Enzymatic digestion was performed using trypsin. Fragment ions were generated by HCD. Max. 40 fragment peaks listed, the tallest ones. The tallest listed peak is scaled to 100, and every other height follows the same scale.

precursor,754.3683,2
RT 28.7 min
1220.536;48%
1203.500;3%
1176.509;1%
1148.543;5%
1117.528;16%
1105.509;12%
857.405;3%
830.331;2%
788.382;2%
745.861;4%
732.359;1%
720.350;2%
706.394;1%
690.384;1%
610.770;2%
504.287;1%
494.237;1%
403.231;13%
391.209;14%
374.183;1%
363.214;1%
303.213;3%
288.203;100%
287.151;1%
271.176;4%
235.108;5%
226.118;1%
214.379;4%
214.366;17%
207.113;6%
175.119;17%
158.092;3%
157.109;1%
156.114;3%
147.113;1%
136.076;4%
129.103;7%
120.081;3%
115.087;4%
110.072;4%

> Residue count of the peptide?
12 amino acid residues.

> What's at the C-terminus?
R, arginine.

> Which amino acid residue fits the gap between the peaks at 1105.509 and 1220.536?
Taking the difference yields 115.027, in agreement with aspartate (D), residue mass 115.027.

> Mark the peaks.
  175.12 y1 +R
  288.20 y2 +L
  403.23 y3 +D
  720.35 y6 +TTD
  857.41 y7 +H
  1117.53 y9 +PY
  235.11 b2 +SF
  391.21 b3 +R
  788.38 b6 +PYH
  1105.51 b9 +TTD
  1220.54 b10 +D
  610.77 b10^2+
  157.11 y1-H2O
  158.09 y1-NH3
  271.18 y2-NH3
  374.18 b3-NH3
  1203.50 b10-NH3
  207.11 a2
  363.21 a3
  745.86 precursor-NH3^2+
  110.07 imm H
  120.08 imm F
  136.08 imm Y

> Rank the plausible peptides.
SFRPYHTTDDLR 99%

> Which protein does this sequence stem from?
Genetic suppressor element 1 (GSE1, Q14687, Homo sapiens), residues 221 to 232.

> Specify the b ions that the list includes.
b2, b3, b6, b9 and b10.

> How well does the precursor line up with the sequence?
Computed m/z 754.3680, giving +0.3 ppm error.

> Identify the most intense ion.
It is y2 at m/z 288.203: the last 2 residues (LR), charge 1+.